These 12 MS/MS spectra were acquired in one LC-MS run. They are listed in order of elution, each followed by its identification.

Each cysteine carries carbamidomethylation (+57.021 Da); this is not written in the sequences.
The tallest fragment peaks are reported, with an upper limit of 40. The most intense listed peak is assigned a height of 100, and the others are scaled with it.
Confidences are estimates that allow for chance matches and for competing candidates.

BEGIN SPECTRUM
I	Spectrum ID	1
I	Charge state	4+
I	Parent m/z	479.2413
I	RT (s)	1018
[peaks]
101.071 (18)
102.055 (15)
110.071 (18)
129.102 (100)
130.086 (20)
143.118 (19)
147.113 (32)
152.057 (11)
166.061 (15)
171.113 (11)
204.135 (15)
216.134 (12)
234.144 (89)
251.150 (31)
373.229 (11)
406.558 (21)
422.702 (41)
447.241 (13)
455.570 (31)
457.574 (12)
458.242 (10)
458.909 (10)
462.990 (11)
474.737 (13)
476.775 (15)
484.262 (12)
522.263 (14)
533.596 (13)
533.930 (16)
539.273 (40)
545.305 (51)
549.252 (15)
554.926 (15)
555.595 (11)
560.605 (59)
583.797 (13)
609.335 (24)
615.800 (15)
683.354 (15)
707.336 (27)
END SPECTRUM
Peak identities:
y1: 147.113
y2: 234.144
y5: 549.252
y10++: 615.800
b4: 484.262
b6: 683.354
b8++: 476.775
b9++: 545.305
b10++: 609.335
b10+++: 406.558
b11+++: 455.570
b13+++: 522.263
b14+++: 560.605
y1-H2O: 129.102
y1-NH3: 130.086
y2-H2O: 216.134
y10-CH4SO++: 583.797
parent-CH4SO++++: 462.990
parent-NH3++++: 474.737
imm Q: 101.071
imm E: 102.055
imm H: 110.071
Candidate: ARQQAQIRHQM(ox)AEDSK picked at isotope +1 - confident

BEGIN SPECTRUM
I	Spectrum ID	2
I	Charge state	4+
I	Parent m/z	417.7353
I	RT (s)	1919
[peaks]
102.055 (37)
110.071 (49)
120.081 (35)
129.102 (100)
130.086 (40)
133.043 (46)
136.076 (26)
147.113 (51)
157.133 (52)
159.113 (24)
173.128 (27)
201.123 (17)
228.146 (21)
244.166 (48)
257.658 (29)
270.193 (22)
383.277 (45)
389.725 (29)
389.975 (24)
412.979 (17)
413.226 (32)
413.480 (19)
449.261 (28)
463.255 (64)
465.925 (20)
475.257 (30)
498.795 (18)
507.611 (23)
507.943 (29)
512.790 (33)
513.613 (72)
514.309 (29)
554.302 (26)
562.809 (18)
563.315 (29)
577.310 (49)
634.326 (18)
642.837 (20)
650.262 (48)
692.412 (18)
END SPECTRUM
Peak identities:
y1: 147.113
y2: 244.166
y4: 514.309
y4++: 257.658
y9++: 562.809
b2: 270.193
b3: 383.277
b7++: 463.255
b8++: 512.790
b9++: 577.310
b10++: 634.326
b11+++: 475.257
b12+++: 507.611
y1-H2O: 129.102
y1-NH3: 130.086
y9-NH3++: 554.302
b6-H2O++: 389.725
parent-H2O++++: 412.979
parent-NH3++++: 413.226
imm E: 102.055
imm C(cam): 133.043
parent-NH3++++ iso1: 413.480
b12+++ iso1: 507.943
y9++ iso1: 563.315
Candidate: RIICPREVENRPK picked at isotope +1 - confident

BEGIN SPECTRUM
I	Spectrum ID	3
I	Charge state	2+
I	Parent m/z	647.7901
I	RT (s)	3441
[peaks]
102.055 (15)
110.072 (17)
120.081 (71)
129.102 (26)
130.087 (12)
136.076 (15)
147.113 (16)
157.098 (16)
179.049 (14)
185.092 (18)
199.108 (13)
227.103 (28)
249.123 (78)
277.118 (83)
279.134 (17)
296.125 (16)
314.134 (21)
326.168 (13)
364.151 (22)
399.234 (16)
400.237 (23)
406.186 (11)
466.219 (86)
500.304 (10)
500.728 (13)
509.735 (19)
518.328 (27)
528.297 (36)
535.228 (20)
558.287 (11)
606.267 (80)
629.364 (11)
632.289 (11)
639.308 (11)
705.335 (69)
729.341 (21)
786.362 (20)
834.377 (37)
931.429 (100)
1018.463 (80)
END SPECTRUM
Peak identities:
y1: 179.049
y3: 406.186
y4: 535.228
y5: 606.267
y6: 705.335
y7: 834.377
y8: 931.429
y8++: 466.219
y9: 1018.463
y9++: 509.735
b2: 277.118
b3: 364.151
y9-H2O++: 500.728
a2: 249.123
internal SP-CO: 157.098
internal SP: 185.092
internal PE-CO: 199.108
internal PE: 227.103
internal ESP-H2O: 296.125
internal ESP: 314.134
internal PEV: 326.168
imm E: 102.055
imm F: 120.081
Candidate: FESPEVAERAC - confident

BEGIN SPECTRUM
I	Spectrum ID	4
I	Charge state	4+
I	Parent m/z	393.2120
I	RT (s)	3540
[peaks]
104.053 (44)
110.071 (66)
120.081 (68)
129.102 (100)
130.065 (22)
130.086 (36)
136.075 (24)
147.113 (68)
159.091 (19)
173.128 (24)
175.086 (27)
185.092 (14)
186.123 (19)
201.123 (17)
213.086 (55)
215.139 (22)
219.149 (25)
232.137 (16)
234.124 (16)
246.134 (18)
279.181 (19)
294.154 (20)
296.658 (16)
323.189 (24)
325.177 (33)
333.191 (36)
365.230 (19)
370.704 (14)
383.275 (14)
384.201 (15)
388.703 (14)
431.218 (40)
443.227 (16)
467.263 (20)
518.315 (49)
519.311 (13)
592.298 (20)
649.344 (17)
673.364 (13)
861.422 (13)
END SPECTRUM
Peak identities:
y1: 147.113
y2: 333.191
y4: 518.315
y5: 649.344
y5++: 325.177
y7: 861.422
y7++: 431.218
y1-H2O: 129.102
y1-NH3: 130.086
b4-NH3++: 246.134
b5-NH3: 592.298
b5-NH3++: 296.658
parent-NH3++++: 388.703
internal TV-CO: 173.128
internal PD-CO: 185.092
internal GK: 186.123
internal TV: 201.123
internal PD: 213.086
imm M: 104.053
imm H: 110.071
imm W: 159.091
Candidate: KEIHTVPDMGKWK picked at isotope +1 - probable

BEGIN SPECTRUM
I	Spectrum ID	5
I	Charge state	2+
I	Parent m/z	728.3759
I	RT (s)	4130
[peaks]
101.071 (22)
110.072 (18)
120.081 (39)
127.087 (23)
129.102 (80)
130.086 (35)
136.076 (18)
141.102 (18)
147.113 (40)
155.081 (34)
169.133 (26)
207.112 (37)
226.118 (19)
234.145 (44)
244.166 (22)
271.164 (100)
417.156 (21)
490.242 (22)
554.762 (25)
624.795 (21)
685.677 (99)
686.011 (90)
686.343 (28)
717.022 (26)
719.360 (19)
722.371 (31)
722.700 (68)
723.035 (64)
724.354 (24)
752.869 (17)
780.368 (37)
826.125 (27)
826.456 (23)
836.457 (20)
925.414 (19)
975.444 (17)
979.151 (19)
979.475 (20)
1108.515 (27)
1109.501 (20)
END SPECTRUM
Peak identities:
y1: 147.113
y2: 234.145
b5: 722.371
b7: 979.475
b7++: 490.242
b8: 1108.515
b8++: 554.762
y1-H2O: 129.102
y1-NH3: 130.086
parent-NH3++: 719.360
imm Q: 101.071
imm H: 110.072
Candidate: RHELWQEELSK picked at isotope +1 - confident

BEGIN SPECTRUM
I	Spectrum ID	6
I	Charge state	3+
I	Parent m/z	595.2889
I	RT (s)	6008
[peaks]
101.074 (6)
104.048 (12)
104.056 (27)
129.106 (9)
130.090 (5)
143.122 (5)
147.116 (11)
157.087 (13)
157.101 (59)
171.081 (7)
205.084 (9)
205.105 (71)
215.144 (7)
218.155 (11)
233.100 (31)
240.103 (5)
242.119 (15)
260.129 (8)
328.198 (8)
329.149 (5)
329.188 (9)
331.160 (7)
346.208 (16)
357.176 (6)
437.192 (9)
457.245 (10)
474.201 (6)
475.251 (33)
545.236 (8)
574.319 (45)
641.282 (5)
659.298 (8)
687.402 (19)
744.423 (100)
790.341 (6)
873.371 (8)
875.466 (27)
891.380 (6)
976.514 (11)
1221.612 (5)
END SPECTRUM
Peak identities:
y3: 346.208
y4: 475.251
y5: 574.319
y6: 687.402
y7: 744.423
y8: 875.466
y9: 976.514
y12: 1221.612
y3-H2O: 328.198
y4-H2O: 457.245
b5-H2O: 474.201
b6-H2O: 545.236
b9-H2O: 790.341
b10-H2O: 891.380
internal STAA: 331.160
internal VEQ: 357.176
Candidate: TMSTAASGTTMGLVEQAK - probable

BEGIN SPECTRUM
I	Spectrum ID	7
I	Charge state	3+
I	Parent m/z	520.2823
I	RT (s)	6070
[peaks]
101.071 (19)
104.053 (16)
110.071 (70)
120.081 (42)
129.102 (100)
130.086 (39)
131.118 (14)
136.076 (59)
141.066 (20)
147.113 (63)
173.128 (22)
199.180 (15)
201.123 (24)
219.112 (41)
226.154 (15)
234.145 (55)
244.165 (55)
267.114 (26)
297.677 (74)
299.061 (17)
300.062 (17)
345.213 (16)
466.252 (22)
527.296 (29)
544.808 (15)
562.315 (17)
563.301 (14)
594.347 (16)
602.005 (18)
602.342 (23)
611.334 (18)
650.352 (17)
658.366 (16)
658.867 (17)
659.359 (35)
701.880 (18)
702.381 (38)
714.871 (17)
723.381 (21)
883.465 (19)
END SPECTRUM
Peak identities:
y1: 147.113
y2: 234.145
y5: 563.301
y11++: 659.359
y12++: 723.381
b4: 527.296
b7: 883.465
y1-H2O: 129.102
y1-NH3: 130.086
y6-H2O: 658.366
y11-H2O++: 650.352
y12-NH3++: 714.871
imm Q: 101.071
Candidate: LQERLQDILTN(deam)SK - probable

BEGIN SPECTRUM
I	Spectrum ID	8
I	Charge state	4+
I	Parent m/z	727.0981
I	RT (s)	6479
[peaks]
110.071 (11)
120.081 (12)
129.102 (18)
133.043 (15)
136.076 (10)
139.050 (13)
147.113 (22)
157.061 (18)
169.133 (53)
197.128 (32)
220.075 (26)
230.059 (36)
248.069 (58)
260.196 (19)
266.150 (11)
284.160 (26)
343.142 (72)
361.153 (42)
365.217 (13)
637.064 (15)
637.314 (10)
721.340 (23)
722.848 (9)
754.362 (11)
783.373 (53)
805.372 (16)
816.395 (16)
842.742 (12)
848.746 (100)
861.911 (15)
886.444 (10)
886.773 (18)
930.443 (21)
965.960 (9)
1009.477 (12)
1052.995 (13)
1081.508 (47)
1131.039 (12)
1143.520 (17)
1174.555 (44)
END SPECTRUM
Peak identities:
y1: 147.113
y2: 260.196
y15++: 805.372
y16++: 861.911
y17++: 930.443
y18++: 965.960
y19++: 1009.477
y20++: 1052.995
y21++: 1081.508
y21+++: 721.340
y22++: 1131.039
y22+++: 754.362
y23++: 1174.555
y23+++: 783.373
y24+++: 816.395
y25+++: 848.746
y26+++: 886.444
b2: 248.069
b3: 361.153
y1-H2O: 129.102
b2-H2O: 230.059
b3-H2O: 343.142
a1: 133.043
a2: 220.075
internal PV-CO: 169.133
internal PV: 197.128
internal PVS-H2O: 266.150
internal PVS: 284.160
imm H: 110.071
y26+++ iso1: 886.773
Candidate: CSLPVSVGSSAHLSQGLRSCGGCGTEIK picked at isotope +1 - confident

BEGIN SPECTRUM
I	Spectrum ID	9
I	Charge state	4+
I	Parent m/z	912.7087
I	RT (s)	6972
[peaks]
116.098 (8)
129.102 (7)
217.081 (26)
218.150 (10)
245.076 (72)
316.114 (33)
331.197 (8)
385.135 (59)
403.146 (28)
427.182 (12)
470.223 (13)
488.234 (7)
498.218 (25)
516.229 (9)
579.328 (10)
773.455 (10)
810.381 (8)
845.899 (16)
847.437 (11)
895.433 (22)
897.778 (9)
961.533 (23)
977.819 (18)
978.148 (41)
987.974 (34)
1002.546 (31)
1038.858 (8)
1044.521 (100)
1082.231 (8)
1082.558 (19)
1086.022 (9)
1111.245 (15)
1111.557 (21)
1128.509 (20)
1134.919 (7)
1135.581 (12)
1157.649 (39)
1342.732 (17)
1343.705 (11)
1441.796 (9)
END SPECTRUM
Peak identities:
y2: 218.150
y8: 773.455
y10: 961.533
y12: 1157.649
y12++: 579.328
y14: 1342.732
y15: 1441.796
y21++: 1002.546
y32+++: 1082.231
y33+++: 1111.245
y34+++: 1134.919
b2: 245.076
b3: 316.114
b4: 403.146
b5: 516.229
y1-H2O: 129.102
b4-H2O: 385.135
b5-H2O: 498.218
a2: 217.081
a5: 488.234
y32+++ iso1: 1082.558
Candidate: DEASLPDCSSSRQPIPVASHAVGQPVSTGGQTLVAK picked at isotope +1 - probable

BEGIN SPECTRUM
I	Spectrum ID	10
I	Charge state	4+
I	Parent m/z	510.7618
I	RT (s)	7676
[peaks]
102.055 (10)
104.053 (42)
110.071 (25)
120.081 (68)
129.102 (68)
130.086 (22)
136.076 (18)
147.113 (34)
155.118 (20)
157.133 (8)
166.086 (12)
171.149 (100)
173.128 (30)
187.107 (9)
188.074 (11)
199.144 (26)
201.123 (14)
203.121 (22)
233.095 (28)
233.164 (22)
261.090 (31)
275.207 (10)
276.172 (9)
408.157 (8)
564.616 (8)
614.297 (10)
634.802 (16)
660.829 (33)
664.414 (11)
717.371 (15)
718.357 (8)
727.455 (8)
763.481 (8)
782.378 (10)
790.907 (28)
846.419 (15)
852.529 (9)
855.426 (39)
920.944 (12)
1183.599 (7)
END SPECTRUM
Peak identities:
y1: 147.113
y2: 275.207
y5: 664.414
y6: 763.481
y9: 1183.599
y10++: 660.829
y11++: 717.371
y12++: 790.907
y13++: 855.426
y14++: 920.944
y14+++: 614.297
b2: 199.144
y1-H2O: 129.102
y1-NH3: 130.086
y13-H2O++: 846.419
a2: 171.149
internal ME-CO: 233.095
internal ME: 261.090
internal KF: 276.172
internal MEF: 408.157
imm E: 102.055
imm M: 104.053
imm H: 110.071
imm F: 120.081
Candidate: VVMEFLHECMVNKFKK picked at isotope +1 - confident

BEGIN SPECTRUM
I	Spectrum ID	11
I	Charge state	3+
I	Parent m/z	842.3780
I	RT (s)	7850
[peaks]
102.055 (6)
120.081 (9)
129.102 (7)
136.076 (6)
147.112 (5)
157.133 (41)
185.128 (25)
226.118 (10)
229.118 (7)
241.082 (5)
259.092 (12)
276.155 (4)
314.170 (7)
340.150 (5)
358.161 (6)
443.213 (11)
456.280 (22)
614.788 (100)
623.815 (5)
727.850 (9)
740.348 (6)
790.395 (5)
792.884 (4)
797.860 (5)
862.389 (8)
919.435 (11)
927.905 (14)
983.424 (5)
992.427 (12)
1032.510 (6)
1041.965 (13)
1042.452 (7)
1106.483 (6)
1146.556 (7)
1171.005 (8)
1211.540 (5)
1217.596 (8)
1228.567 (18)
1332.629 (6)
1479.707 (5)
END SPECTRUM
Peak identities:
y1: 147.112
y2: 276.155
y6: 790.395
y7: 919.435
y8: 1032.510
y9: 1146.556
y10: 1217.596
y11: 1332.629
y12: 1479.707
y12++: 740.348
y13++: 797.860
y14++: 862.389
y15++: 927.905
y16++: 992.427
y17++: 1041.965
y18++: 1106.483
y19++: 1171.005
b2: 185.128
b3: 314.170
b4: 443.213
y1-H2O: 129.102
y16-H2O++: 983.424
a2: 157.133
internal EV: 229.118
internal EE-H2O: 241.082
internal EE: 259.092
internal EEV-H2O: 340.150
internal EEV: 358.161
imm E: 102.055
imm F: 120.081
Candidate: AIEEVEMEDFDANIEEQKEEK - confident

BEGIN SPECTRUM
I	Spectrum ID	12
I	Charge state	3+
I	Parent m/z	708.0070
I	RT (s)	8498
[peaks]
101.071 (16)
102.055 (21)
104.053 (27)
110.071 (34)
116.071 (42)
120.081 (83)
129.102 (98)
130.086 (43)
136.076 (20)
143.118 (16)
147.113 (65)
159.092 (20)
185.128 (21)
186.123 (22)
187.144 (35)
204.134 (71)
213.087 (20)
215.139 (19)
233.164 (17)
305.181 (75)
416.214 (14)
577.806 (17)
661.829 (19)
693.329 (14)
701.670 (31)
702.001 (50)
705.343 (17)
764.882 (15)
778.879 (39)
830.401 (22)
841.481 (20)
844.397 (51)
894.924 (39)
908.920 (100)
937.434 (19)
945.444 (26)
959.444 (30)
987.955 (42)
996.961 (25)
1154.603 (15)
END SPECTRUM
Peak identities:
y1: 147.113
y2: 204.134
y3: 305.181
b10++: 661.829
b11++: 705.343
b12++: 778.879
b13++: 844.397
b14++: 908.920
b15++: 959.444
b16++: 987.955
y1-H2O: 129.102
y1-NH3: 130.086
y2-H2O: 186.123
y4-H2O: 416.214
parent-H2O+++: 701.670
parent-NH3+++: 702.001
internal TI-CO: 187.144
internal TI: 215.139
imm E: 102.055
imm M: 104.053
imm F: 120.081
imm Y: 136.076
Candidate: REYTTICRLESFMETGK picked at isotope +1 - probable

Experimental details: The sample derives from Homo sapiens. Proteolysis: trypsin. The fragmentation method was HCD.